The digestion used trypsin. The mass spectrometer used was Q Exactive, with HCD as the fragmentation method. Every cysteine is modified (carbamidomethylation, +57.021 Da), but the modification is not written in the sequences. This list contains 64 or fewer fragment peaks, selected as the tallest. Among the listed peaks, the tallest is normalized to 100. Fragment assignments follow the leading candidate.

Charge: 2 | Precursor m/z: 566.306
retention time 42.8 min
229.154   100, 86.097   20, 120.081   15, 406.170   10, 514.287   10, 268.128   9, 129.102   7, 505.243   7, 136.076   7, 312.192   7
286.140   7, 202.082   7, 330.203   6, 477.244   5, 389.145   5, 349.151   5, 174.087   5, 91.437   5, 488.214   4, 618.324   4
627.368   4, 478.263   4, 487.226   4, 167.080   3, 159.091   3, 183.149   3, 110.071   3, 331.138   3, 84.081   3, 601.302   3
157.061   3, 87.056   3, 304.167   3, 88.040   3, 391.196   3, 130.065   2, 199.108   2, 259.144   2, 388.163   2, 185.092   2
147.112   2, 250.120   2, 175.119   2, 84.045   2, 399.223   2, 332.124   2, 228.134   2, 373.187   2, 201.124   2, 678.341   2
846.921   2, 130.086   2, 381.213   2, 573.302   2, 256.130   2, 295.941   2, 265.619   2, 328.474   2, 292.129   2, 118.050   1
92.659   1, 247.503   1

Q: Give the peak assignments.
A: y2 +PL 229.15, y3 +T 330.20, y5 +PS 514.29, y6 +I 627.37, b2 +NS 202.08, b3 +F 349.15, b4 +G 406.17, b5 +V 505.24, b6 +I 618.32, y3-H2O 312.19, y4-H2O 399.22, b3-H2O 331.14, b3-NH3 332.12, b4-H2O 388.16, b4-NH3 389.15, b5-H2O 487.23, b5-NH3 488.21, b6-NH3 601.30, a1 87.06, a2 174.09, a5 477.24, internal PS-H2O 167.08, internal PS 185.09, internal TP 199.11, internal PST-H2O 268.13, internal PST 286.14, internal SFG 292.13, internal FGV 304.17, internal SFGV 391.20, imm(L/I) 86.10, imm(F) 120.08

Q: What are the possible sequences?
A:
- NSFGVIPSTPL, 99%

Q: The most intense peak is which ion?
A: m/z 229.154 corresponds to y2, i.e. the last 2 residues (PL), charge 1+.

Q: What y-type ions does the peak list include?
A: y2, y3, y5 and y6.

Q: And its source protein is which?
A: AP-2 complex subunit beta (Ap2b1, Q9DBG3), residues 760 to 770.

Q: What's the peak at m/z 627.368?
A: Peak m/z 627.368 -> y6: the last 6 residues (IPSTPL), charge 1+.